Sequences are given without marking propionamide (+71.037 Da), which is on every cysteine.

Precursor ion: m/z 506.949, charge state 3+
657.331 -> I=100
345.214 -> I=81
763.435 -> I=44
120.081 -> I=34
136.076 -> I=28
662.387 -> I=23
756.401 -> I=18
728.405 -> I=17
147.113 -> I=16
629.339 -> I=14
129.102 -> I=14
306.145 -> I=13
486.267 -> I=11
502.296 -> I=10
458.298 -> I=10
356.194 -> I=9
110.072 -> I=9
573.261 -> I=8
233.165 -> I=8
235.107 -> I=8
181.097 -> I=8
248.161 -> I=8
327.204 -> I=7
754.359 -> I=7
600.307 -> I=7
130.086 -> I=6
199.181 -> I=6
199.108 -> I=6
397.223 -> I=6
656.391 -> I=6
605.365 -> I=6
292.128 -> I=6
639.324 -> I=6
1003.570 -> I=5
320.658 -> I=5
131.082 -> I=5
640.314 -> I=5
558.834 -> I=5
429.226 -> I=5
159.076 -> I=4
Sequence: TRLDNGVTGFIPTK
P(correct): 99%
Mods: none
Elemental formula: C67H111N19O21
Bonds covered: 10 of 13
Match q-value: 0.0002
From protein: Transcription elongation factor SPT6 (SUPT6H, Q7KZ85)
Protein positions: 1230-1243
Neutral mass: 1517.825 Da
Assigned peaks:
- 147.113: y1
- 248.161: y2
- 345.214: y3
- 458.298: y4
- 605.365: y5
- 662.387: y6
- 763.435: y7
- 486.267: b4
- 600.307: b5
- 657.331: b6
- 756.401: b7
- 429.226: b8²⁺
- 129.102: y1-H2O
- 130.086: y1-NH3
- 327.204: y3-H2O
- 639.324: b6-H2O
- 320.658: b6-NH3²⁺
- 629.339: a6
- 728.405: a7
- 131.082: internal TG-CO
- 159.076: internal TG
- 181.097: internal PT-H2O
- 199.108: internal PT
- 306.145: internal TGF
- 120.081: imm F

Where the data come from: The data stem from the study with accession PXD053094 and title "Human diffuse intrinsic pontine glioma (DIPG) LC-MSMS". Source organism: Homo sapiens. Sample details: material: anti-Flag immunoprecipitate from whole-cell lysate; extract: Flag affinity pull-down, SDS-PAGE gel bands. Proteolytic enzyme: trypsin. Instrument: Q Exactive HF (fragmentation by HCD).